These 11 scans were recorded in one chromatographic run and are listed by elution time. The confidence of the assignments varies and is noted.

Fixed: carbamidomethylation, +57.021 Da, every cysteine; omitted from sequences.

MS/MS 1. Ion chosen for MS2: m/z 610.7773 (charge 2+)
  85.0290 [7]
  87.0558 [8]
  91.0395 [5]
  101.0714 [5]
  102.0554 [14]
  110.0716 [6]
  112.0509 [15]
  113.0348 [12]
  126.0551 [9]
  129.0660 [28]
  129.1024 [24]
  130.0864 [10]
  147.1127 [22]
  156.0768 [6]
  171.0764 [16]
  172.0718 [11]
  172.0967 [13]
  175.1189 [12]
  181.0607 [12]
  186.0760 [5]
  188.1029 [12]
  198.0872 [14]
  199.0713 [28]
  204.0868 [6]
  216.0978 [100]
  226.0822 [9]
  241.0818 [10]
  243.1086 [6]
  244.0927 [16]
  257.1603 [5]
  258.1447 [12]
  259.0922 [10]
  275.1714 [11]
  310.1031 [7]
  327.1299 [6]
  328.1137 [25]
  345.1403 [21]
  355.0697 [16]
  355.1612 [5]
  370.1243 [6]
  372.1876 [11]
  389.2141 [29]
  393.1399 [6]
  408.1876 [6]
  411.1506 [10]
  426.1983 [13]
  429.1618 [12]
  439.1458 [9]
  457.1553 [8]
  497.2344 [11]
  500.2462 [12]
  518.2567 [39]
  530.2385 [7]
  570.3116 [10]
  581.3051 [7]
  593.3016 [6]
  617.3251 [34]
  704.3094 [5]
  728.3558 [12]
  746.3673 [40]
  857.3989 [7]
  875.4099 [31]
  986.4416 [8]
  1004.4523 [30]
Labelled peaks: 147.1127 [y1], 275.1714 [y2], 389.2141 [y3], 518.2567 [y4], 617.3251 [y5], 746.3673 [y6], 875.4099 [y7], 1004.4523 [y8], 216.0978 [b2], 345.1403 [b3], 129.1024 [y1-H2O], 130.0864 [y1-NH3], 257.1603 [y2-H2O], 258.1447 [y2-NH3], 372.1876 [y3-NH3], 500.2462 [y4-H2O], 728.3558 [y6-H2O], 857.3989 [y7-H2O], 986.4416 [y8-H2O], 198.0872 [b2-H2O], 199.0713 [b2-NH3], 327.1299 [b3-H2O], 328.1137 [b3-NH3], 457.1553 [b4-NH3], 188.1029 [a2], 226.0822 [NE-H2O internal], 241.0818 [EE-H2O internal], 243.1086 [NQ internal], 244.0927 [NE internal], 259.0922 [EE internal], 87.0558 [immonium N], 101.0714 [immonium Q], 102.0554 [immonium E]
Call: TNEEEVENQK isolated at M+1
Est. probability: 0.99
Modifications: none
Protein: JAB domain-containing protein (PLOB_00023660, A0ABN8NMR8)
Residues: 279-288

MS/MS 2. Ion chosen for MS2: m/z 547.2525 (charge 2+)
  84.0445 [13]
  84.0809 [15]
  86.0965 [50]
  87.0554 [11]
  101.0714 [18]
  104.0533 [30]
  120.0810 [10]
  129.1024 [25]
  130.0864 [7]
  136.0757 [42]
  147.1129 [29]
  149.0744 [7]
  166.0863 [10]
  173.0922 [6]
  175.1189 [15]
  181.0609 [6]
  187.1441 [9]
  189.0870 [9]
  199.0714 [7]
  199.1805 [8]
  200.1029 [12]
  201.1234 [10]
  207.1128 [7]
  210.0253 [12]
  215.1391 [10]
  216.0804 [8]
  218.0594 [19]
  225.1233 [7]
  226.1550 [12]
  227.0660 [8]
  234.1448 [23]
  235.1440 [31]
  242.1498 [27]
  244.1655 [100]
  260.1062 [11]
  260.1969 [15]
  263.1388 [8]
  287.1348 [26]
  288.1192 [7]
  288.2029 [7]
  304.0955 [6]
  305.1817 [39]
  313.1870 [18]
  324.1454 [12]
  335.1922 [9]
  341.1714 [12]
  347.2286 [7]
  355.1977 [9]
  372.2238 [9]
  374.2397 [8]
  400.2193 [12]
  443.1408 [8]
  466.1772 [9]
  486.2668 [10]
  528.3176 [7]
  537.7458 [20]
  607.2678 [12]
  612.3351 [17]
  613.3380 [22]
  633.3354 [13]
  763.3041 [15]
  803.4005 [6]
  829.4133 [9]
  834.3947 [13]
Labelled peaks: 147.1129 [y1], 244.1655 [y2], 372.2238 [y3], 486.2668 [y4], 633.3354 [y5], 129.1024 [y1-H2O], 130.0864 [y1-NH3], 226.1550 [y2-H2O], 355.1977 [y3-NH3], 227.0660 [b2-NH3], 443.1408 [b4-NH3], 101.0714 [a1], 537.7458 [prec-H2O++], 84.0445 [immonium Q-NH3], 84.0809 [immonium K-NH3], 87.0554 [immonium N], 120.0810 [immonium F]
Call: QDDTFNQPK isolated at M+1
Est. probability: 0.99
Modifications: none
Protein: Insulin-degrading enzyme (PLOB_00030460, A0ABN8NVW9)
Residues: 520-528

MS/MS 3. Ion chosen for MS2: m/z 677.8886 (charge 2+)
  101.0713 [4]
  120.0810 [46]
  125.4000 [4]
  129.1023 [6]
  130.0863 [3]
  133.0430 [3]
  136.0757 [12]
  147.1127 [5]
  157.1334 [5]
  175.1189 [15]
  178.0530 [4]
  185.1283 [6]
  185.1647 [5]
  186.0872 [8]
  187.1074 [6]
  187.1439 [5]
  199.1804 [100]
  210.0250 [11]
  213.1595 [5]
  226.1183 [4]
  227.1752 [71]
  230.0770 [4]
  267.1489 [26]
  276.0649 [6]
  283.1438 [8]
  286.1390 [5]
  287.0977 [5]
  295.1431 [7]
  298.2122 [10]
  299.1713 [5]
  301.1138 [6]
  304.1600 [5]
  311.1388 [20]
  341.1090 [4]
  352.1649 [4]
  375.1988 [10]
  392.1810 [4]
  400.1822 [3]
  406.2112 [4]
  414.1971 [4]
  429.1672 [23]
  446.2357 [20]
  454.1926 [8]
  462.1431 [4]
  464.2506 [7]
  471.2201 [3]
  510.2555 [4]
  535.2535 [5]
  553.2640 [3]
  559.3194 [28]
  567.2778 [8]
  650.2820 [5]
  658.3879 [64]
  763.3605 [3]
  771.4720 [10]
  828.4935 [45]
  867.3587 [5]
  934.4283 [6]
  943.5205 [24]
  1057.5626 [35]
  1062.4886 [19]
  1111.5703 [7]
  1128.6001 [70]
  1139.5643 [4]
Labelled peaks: 175.1189 [y1], 304.1600 [y2], 375.1988 [y3], 446.2357 [y4], 559.3194 [y5], 658.3879 [y6], 771.4720 [y7], 828.4935 [y8], 943.5205 [y9], 1057.5626 [y10], 1128.6001 [y11], 227.1752 [b2], 298.2122 [b3], 1111.5703 [y11-NH3], 510.2555 [b5-NH3], 567.2778 [b6-NH3], 199.1804 [a2], 157.1334 [LA-CO internal], 185.1283 [LA internal], 185.1647 [IV-CO internal], 186.0872 [AN internal], 213.1595 [IV internal], 230.0770 [ND internal], 286.1390 [DGI internal], 287.0977 [NDG internal], 299.1713 [LAN internal], 301.1138 [AND internal], 400.1822 [NDGI internal], 414.1971 [LAND internal]
Call: ILANDGIVLAAER
Est. probability: 0.99
Modifications: none
Mass error: +0.8 ppm
Protein: Proteasome subunit beta (PLOB_00018657, A0ABN8NHB4)
Residues: 13-25

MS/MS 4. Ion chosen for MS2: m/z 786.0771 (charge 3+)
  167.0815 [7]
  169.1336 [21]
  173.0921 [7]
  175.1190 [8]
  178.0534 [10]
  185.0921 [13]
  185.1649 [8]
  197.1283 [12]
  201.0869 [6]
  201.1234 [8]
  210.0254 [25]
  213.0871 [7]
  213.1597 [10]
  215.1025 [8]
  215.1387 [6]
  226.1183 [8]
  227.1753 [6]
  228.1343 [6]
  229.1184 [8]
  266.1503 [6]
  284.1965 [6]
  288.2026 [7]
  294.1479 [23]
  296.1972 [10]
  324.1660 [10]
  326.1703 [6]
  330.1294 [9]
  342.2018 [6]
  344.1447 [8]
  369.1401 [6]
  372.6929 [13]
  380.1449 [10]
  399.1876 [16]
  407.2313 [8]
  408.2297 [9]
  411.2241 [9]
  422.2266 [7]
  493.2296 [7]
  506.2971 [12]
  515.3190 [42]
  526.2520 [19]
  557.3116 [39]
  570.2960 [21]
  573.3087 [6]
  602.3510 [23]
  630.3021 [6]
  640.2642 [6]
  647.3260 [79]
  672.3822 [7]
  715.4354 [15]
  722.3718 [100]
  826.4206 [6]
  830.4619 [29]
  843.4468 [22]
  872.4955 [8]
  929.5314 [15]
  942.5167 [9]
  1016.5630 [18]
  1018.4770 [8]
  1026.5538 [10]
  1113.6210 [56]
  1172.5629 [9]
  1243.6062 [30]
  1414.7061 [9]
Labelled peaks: 515.3190 [y5], 602.3510 [y6], 715.4354 [y7], 830.4619 [y8], 929.5314 [y9], 1113.6210 [y11], 557.3116 [y11++], 1414.7061 [y14], 647.3260 [b6], 324.1660 [b6++], 372.6929 [b7++], 843.4468 [b8], 422.2266 [b8++], 942.5167 [b9], 1172.5629 [b11], 1243.6062 [b12], 201.1234 [y4-NH3++], 630.3021 [b6-NH3], 826.4206 [b8-NH3], 169.1336 [PV-CO internal], 185.0921 [AP(+15.99) internal], 197.1283 [PV internal], 215.1025 [VD internal], 215.1387 [TI internal], 226.1183 [PQ internal], 228.1343 [NL internal], 229.1184 [DL internal], 296.1972 [PVV internal], 330.1294 [VDD internal], 399.1876 [P(+15.99)AVD internal], 411.2241 [PVVD internal], 526.2520 [PVVDD internal]
Call: HNLGPQPVVDDAP(+15.99)AVDLSPGTIK
Est. probability: 0.45

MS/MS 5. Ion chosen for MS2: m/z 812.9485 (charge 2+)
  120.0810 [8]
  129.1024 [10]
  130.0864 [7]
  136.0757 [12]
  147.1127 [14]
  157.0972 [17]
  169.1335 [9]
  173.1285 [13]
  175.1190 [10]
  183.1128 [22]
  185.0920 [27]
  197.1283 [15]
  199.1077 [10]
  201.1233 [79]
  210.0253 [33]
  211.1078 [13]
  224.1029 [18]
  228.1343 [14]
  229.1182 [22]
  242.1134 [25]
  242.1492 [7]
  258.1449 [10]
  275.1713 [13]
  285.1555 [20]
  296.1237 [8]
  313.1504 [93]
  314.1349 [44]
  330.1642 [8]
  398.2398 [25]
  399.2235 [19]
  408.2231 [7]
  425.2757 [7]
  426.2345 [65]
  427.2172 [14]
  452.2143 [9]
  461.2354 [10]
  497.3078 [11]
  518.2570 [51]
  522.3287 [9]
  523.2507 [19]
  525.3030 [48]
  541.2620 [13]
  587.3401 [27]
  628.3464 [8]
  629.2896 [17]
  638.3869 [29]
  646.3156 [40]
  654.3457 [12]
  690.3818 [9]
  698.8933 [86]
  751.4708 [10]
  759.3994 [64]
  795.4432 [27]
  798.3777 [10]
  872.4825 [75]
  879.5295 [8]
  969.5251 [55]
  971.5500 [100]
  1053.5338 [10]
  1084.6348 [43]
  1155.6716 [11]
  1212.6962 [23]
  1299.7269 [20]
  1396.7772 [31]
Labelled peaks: 147.1127 [y1], 587.3401 [y5], 969.5251 [y9], 228.1343 [b2], 426.2345 [b4], 541.2620 [b5], 654.3457 [b6], 129.1024 [y1-H2O], 130.0864 [y1-NH3], 258.1449 [y2-H2O], 399.2235 [y7-H2O++], 211.1078 [b2-NH3], 523.2507 [b5-H2O], 398.2398 [a4], 296.1237 [PTD-H2O internal], 313.1504 [NPT internal], 314.1349 [PTD internal], 330.1642 [TDI internal], 425.2757 [IPLT internal], 427.2172 [PTDI internal]
Call: INPTDIPGDIPLTEK isolated at M+2
Est. probability: 0.90
Modifications: none
Protein: AIG1-type G domain-containing protein (PLOB_00002419, A0ABN8Q5S5)
Residues: 265-279

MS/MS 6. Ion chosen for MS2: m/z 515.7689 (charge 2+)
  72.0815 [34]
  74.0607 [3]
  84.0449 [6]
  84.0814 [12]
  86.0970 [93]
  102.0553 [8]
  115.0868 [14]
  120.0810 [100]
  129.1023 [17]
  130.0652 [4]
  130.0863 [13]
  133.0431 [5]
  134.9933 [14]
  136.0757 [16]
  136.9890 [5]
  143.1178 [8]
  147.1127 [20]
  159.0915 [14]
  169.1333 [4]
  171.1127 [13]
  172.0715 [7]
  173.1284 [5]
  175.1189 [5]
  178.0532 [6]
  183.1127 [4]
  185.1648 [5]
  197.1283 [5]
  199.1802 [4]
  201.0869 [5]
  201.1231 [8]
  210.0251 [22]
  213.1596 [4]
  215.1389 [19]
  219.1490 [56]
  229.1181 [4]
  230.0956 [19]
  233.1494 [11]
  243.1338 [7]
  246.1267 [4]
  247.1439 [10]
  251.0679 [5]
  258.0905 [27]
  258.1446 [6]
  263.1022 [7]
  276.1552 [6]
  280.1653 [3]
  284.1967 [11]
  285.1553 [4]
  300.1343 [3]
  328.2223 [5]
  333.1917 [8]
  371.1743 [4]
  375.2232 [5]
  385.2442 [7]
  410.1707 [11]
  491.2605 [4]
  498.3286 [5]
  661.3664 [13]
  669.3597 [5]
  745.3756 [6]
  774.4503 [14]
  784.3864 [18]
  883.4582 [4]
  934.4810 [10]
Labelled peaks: 147.1127 [y1], 276.1552 [y2], 375.2232 [y3], 669.3597 [y5], 784.3864 [y6], 883.4582 [y7], 247.1439 [b2], 129.1023 [y1-H2O], 130.0863 [y1-NH3], 258.1446 [y2-H2O], 219.1490 [a2], 410.1707 [DFF internal], 72.0815 [immonium V], 84.0449 [immonium E-H2O], 84.0814 [immonium K-NH3], 102.0553 [immonium E], 120.0810 [immonium F]
Call: FVDFFVEK
Est. probability: 0.90
Modifications: none
Mass error: +5.9 ppm
Protein: Alanine--tRNA ligase (PLOB_00031573, A0ABN8P182)
Residues: 48-55

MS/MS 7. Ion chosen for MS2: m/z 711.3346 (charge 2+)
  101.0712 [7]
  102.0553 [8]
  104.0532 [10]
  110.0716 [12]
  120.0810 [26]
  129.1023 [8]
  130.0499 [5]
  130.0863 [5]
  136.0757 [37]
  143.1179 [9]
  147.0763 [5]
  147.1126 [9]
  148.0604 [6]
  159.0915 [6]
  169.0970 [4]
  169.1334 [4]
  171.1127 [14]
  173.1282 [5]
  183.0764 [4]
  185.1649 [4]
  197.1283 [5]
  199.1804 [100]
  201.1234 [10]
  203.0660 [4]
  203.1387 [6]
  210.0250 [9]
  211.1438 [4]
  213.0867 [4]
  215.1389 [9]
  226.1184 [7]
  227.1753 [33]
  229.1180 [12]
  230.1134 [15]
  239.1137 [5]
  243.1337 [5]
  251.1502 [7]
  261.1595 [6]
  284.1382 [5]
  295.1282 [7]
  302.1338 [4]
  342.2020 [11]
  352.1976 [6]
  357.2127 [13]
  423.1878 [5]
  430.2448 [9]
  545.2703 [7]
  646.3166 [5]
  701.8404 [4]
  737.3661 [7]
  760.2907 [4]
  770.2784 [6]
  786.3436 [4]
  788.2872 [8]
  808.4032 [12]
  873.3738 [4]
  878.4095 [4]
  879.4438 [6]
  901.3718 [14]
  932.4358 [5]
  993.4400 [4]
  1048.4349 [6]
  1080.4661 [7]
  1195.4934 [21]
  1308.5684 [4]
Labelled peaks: 148.0604 [y1], 295.1282 [y2], 545.2703 [y4], 646.3166 [y5], 878.4095 [y7], 993.4400 [y8], 1080.4661 [y9], 1195.4934 [y10], 1308.5684 [y11], 227.1753 [b2], 342.2020 [b3], 130.0499 [y1-H2O], 199.1804 [a2], 201.1234 [LD-CO internal], 203.0660 [DS internal], 229.1180 [LD internal], 239.1137 [TH internal], 251.1502 [HL internal], 261.1595 [LF internal], 352.1976 [THL internal], 102.0553 [immonium E], 104.0532 [immonium M], 110.0716 [immonium H], 120.0810 [immonium F]
Call: LLDSDTMTHLFE
Est. probability: 0.99
Modifications: none
Mass error: +0.2 ppm
Protein: Proteasome subunit alpha type (PLOB_00008711, A0ABN8QN82)
Residues: 60-71

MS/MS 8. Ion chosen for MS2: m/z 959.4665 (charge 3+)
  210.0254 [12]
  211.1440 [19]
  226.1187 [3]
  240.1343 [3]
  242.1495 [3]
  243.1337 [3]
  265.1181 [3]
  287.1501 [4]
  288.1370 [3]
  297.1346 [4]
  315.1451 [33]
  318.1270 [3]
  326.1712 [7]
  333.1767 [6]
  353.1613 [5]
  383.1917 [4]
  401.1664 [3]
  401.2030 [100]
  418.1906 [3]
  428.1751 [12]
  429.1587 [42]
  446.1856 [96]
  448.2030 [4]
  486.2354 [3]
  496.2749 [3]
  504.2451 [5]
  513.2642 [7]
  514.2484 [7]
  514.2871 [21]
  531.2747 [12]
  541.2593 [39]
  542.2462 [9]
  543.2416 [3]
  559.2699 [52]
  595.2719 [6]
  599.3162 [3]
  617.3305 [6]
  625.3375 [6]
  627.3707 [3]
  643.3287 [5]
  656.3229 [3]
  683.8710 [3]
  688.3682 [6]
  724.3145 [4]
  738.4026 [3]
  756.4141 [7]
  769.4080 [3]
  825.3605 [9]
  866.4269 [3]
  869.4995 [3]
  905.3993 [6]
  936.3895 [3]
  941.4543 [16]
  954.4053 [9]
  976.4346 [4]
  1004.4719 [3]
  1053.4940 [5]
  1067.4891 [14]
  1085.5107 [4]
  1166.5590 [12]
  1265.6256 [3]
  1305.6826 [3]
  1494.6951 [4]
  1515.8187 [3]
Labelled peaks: 333.1767 [y3], 448.2030 [y4], 595.2719 [y5], 724.3145 [y6], 825.3605 [y7], 954.4053 [y8], 1067.4891 [y9], 1166.5590 [y10], 1265.6256 [y11], 1494.6951 [y13], 1085.5107 [y20++], 936.3895 [y8-H2O], 240.1343 [b3-H2O], 504.2451 [b5-H2O], 617.3305 [b6-H2O], 688.3682 [b7-H2O]
Call: GTVTYIAPAGSYTVNDVVLETEFDGEK isolated at M+1
Est. probability: 0.90
Modifications: none
Protein: H(+)-transporting two-sector ATPase (PLOB_00013725, A0ABN8NDQ8)
Residues: 174-200

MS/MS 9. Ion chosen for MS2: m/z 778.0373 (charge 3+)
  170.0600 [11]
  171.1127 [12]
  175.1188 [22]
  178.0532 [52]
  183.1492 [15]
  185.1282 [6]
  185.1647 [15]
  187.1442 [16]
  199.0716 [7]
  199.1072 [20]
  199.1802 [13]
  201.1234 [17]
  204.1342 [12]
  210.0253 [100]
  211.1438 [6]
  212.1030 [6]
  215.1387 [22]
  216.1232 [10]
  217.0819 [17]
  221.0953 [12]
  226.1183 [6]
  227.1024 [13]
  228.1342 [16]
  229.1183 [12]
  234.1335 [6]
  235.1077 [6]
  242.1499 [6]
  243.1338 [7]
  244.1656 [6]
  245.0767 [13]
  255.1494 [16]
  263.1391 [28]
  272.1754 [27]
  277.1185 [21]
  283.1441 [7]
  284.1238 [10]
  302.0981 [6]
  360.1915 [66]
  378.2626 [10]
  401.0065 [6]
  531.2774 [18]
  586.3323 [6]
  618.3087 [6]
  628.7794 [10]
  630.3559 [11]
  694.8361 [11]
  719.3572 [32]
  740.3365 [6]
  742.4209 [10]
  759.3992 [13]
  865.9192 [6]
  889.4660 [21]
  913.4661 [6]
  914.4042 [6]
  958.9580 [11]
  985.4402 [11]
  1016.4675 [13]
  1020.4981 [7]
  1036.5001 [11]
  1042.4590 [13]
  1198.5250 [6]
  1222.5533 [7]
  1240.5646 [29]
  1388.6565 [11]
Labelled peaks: 531.2774 [y5], 618.3087 [y6], 719.3572 [y7], 889.4660 [y9], 1020.4981 [y10], 865.9192 [y16++], 245.0767 [b2], 302.0981 [b3], 1198.5250 [b10], 913.4661 [y17-H2O++], 217.0819 [a2]
Call: DEGWLAEHM(+15.99)LIMGLTSPTGEK isolated at M+1
Est. probability: 0.75
Runners-up: DEGWLAEHMLIM(+15.99)GLTSPTGEK isolated at M+1 [0.10]
Same sequence; the site is what is uncertain.
Protein: phosphoenolpyruvate carboxykinase (GTP) (PLOB_00004381, A0ABN8QBF0)
Residues: 253-273

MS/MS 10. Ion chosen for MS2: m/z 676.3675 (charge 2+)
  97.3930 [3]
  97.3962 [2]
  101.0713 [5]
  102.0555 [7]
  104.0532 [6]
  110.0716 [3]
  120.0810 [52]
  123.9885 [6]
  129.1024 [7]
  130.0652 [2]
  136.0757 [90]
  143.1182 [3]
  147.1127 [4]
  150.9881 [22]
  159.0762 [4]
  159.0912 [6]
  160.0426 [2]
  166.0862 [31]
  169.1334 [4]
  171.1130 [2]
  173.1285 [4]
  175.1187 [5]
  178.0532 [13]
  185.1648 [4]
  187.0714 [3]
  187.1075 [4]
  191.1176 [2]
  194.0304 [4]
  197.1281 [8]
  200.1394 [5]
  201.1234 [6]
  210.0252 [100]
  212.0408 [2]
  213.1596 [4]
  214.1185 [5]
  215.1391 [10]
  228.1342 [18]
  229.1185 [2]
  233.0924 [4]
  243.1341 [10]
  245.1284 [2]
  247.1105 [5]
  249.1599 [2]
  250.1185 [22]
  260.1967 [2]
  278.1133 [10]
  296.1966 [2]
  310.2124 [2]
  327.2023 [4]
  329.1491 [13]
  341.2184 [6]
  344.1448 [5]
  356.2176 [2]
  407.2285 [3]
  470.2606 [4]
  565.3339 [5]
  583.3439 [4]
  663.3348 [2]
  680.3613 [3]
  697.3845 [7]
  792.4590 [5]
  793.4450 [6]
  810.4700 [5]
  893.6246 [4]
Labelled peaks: 166.0862 [y1], 329.1491 [y2], 243.1341 [b2], 356.2176 [b3], 470.2606 [b4], 583.3439 [b5], 697.3845 [b6], 810.4700 [b7], 565.3339 [b5-H2O], 680.3613 [b6-NH3], 792.4590 [b7-H2O], 793.4450 [b7-NH3], 102.0555 [a1], 215.1391 [a2], 185.1648 [LV-CO internal], 200.1394 [LN-CO internal], 213.1596 [LV internal], 214.1185 [VN internal], 228.1342 [LN internal], 250.1185 [NY-CO internal], 278.1133 [NY internal], 327.2023 [NLV internal], 341.2184 [LLN internal], 120.0810 [immonium F], 136.0757 [immonium Y]
Call: ELLNLNLVNYF
Est. probability: 0.99
Modifications: none
Mass error: +1.5 ppm
Protein: 17-beta-hydroxysteroid dehydrogenase 14 (PLOB_00006510, A0ABN8N8V4)
Residues: 115-125

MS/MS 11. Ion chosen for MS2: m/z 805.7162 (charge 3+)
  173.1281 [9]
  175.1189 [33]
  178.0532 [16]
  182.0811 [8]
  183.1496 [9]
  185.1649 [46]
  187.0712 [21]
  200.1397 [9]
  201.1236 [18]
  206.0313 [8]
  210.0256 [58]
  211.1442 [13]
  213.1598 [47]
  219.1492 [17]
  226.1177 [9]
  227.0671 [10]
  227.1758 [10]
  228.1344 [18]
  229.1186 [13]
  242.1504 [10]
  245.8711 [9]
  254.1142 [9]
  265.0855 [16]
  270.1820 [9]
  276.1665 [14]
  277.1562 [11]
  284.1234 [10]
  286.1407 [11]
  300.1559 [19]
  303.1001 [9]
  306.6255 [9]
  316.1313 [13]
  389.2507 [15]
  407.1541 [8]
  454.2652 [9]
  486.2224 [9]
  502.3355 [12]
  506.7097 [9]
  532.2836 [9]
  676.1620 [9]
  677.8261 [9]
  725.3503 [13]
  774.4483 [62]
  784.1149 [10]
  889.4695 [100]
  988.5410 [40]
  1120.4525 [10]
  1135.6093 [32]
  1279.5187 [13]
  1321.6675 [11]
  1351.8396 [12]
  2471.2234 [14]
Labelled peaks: 175.1189 [y1], 276.1665 [y2], 389.2507 [y3], 502.3355 [y4], 774.4483 [y7], 889.4695 [y8], 988.5410 [y9], 1135.6093 [y10], 1321.6675 [y12], 213.1598 [b2], 1279.5187 [b12], 185.1649 [a2], 187.0712 [GE internal], 200.1397 [NL-CO internal], 227.1758 [LL internal], 228.1344 [NL internal]
Call: LVMGGTGCMWGEFVDGTNLLTR isolated at M+1
Est. probability: 0.90
Modifications: only the fixed ones

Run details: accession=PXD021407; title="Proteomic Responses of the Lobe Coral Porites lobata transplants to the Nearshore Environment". The sample analysed here came from Porites lobata. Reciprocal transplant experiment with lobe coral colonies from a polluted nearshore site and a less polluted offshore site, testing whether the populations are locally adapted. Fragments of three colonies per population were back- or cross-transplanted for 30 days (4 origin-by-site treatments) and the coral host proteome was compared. Experimental condition: material: coral fragment; extract: host S9 post-mitochondrial protein fraction, tryptic digest. Proteins were digested with trypsin. Instrument: Q Exactive (fragmentation by HCD).